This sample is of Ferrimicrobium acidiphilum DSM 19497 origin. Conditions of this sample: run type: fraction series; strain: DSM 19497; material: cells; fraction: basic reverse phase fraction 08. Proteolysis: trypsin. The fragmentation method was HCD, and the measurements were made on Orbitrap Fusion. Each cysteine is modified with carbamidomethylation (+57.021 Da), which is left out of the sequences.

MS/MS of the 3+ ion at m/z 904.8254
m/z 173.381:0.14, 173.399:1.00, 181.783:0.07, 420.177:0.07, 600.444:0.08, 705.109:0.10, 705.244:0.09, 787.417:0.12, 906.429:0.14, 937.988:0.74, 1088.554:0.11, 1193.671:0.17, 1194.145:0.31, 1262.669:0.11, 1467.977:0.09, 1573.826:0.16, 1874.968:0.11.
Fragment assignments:
- 906.429: y8
- 1573.826: y15
- 787.417: y15++
- 1874.968: y18 +PGF
- 937.988: y18++
Proposed peptide: VLNPLSTLPGFPTLTAAIATYEHASK
Confidence: about even
Not ruled out: none in contention
Observed mass: 2711.454 Da